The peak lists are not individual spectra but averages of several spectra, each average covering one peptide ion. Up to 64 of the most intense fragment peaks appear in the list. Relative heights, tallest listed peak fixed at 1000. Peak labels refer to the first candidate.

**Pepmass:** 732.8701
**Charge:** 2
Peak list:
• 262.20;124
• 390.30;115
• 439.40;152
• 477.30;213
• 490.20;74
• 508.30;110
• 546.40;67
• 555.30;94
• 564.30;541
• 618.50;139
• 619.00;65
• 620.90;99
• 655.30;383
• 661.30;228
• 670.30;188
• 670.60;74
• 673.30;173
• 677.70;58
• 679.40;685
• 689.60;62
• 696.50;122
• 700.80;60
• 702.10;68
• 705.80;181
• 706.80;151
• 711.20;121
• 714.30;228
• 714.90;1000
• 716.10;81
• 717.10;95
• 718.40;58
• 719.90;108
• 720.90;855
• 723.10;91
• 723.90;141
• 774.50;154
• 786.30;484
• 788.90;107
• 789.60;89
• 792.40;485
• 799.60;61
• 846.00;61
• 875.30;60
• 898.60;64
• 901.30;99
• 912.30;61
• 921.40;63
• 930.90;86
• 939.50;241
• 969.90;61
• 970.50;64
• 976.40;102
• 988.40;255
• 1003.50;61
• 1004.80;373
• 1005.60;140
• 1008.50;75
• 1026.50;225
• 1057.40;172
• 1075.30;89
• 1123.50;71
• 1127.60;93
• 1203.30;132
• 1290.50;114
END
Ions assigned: y2 +SR = 262.20 | y3 +Q = 390.30 | y4 +S = 477.30 | y5 +S = 564.30 | y6 +D = 679.40 | y7 +L = 792.40 | y8 +F = 939.50 | y9 +S = 1026.50 | y10 +T = 1127.60 | y11 2+ +I = 620.90 | y12 2+ +L = 677.70 | b4 = 439.40 | b6 +SF = 673.30 | b7 +L = 786.30 | b8 +D = 901.30 | b9 +S = 988.40 | b12 +SQS = 1290.50 | y5-H2O = 546.40 | y6-H2O = 661.30 | y8-H2O = 921.40 | y9-H2O = 1008.50 | b5-H2O = 508.30 | b6-H2O = 655.30 | b9-H2O = 970.50 | b10-H2O = 1057.40 | p-H2O 2+ = 723.90
Match: Q(pyro)LITSFLDSSQSR [99%]
Modified residues: cyclisation to pyroglutamate on Q1; Intensity explained: 49%; Protein: Reelin (Reln, P58751); Protein's organism: Rattus norvegicus

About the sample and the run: Species sampled: Rattus norvegicus. These are CID spectra. The fragment scans are low resolution (about ±0.5 m/z).